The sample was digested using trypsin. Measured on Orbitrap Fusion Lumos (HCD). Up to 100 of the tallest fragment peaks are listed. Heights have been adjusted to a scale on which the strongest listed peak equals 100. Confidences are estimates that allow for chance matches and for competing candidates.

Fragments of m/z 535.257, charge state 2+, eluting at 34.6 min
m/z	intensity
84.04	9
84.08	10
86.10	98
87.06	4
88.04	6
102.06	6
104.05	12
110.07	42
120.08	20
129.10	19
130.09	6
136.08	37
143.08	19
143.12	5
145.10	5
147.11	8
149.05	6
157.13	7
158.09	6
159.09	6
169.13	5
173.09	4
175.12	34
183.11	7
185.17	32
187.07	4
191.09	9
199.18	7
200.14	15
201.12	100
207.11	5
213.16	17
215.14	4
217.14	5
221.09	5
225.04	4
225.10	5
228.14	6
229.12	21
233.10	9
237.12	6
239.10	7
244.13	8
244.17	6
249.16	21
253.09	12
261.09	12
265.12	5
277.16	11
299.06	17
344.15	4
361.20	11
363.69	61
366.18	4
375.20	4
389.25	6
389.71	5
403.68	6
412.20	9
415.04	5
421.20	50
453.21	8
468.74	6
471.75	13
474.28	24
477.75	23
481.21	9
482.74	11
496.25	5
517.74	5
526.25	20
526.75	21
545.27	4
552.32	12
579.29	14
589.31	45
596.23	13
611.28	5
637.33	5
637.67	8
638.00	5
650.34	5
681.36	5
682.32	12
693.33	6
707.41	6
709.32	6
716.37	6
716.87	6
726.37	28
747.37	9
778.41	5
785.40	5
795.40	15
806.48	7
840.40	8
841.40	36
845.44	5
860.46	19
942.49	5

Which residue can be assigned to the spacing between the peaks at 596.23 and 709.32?
The peaks are 113.09 apart, matching leucine or isoleucine (L/I) with residue mass 113.08.

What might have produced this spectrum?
{"DLDHDLWR": 0.99}

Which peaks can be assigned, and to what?
86.10 → L/I immonium
88.04 → a1+
110.07 → H immonium
158.09 → y1-NH3+
159.09 → W immonium
175.12 → y1+
201.12 → a2+
225.10 → internal DH-CO
229.12 → b2+
253.09 → internal DH
344.15 → b3+
361.20 → y2+
363.69 → y5++
366.18 → internal LDH
412.20 → y6-H2O++
421.20 → y6++
453.21 → a4+
468.74 → y7-H2O++
474.28 → y3+
477.75 → y7++
481.21 → b4+
526.25 → precursor-H2O++
526.75 → precursor-NH3++
589.31 → y4+
596.23 → b5+
709.32 → b6+
726.37 → y5+
841.40 → y6+